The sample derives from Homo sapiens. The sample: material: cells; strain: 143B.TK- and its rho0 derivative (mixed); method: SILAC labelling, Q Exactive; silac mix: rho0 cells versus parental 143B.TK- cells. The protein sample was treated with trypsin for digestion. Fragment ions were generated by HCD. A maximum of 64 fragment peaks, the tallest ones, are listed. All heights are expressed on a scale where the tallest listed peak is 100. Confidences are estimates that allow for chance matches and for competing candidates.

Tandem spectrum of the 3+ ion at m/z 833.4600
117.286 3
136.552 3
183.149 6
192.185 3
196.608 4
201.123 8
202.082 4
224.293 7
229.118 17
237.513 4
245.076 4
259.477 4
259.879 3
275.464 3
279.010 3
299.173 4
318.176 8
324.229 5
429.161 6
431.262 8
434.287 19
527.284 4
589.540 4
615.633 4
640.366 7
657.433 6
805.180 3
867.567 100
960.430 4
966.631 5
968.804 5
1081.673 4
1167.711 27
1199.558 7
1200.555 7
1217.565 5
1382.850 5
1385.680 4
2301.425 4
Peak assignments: 318.18 [y3 +GNK], 431.26 [y4 +L], 657.43 [y6 +LI], 867.57 [y8 +PI], 434.29 [y8²⁺], 966.63 [y9 +V], 1167.71 [y11 +SN], 229.12 [b2 +VE], 527.28 [b5 +LNA], 640.37 [b6 +L], 1217.57 [b11], 1199.56 [b11-H2O], 1200.56 [b11-NH3], 201.12 [a2], 202.08 [int SN], 245.08 [int DE], 299.17 [int LNA], 324.23 [int PIL]
Interpretation: VELNALMTDETISNVPILILGNK selected as M+1
Match confidence: 90%
Calculated mass: 2496.3509 Da; Intensity explained: 73%; Source protein: Small COPII coat GTPase SAR1A (SAR1A, Q9NR31); Residues: 113-135; Species: Homo sapiens